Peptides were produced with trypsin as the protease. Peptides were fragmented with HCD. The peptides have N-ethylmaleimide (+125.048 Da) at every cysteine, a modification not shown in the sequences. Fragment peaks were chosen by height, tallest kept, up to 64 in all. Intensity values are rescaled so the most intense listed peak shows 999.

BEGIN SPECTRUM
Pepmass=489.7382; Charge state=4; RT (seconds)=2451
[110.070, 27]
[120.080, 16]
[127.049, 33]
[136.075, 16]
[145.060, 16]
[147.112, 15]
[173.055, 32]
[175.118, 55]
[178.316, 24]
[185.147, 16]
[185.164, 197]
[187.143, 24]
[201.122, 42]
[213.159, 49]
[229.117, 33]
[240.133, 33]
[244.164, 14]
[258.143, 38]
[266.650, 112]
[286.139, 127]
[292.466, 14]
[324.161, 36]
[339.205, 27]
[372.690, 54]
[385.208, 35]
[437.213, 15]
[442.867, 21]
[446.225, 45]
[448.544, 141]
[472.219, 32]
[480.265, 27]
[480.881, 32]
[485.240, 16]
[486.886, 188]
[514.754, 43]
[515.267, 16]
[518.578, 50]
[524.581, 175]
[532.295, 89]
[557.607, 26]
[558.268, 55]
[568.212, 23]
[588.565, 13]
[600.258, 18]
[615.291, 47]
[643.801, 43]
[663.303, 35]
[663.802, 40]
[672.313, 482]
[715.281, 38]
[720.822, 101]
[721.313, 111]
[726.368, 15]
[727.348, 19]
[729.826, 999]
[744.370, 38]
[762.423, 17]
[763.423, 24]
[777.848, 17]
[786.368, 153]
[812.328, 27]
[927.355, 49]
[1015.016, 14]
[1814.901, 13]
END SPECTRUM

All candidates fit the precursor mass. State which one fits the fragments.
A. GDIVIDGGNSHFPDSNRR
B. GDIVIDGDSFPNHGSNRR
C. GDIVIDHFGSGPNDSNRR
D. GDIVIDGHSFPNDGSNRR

GDIVIDGGNSHFPDSNRR, candidate A. Number of matched b and y ions: 21 for A, 15 for B, 14 for C and 14 for D.

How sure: almost certain
Assigned peaks: 110.070 (imm. H); 120.080 (imm. F); 145.060 (a2); 173.055 (b2); 175.118 (y1); 185.164 (int(IV-CO)); 201.122 (int(DI-CO)); 213.159 (int(IV)); 229.117 (int(DI)); 258.143 (a3); 266.650 (y4++); 286.139 (b3); 324.161 (y5++); 372.690 (y6++); 385.208 (b4); 446.225 (y7++); 448.544 (y12+++); 485.240 (p-H2O++++); 486.886 (y13+++); 514.754 (y8++); 515.267 (y4-NH3); 524.581 (y14+++); 532.295 (y4); 557.607 (y15+++); 558.268 (y9++); 615.291 (y10++); 643.801 (y11++); 663.303 (y12-H2O++); 663.802 (y12-NH3++); 672.313 (y12++); 720.822 (y13-H2O++); 721.313 (y13-NH3++); 726.368 (y6-H2O); 729.826 (y13++); 744.370 (y6); 777.848 (y14-NH3++); 786.368 (y14++)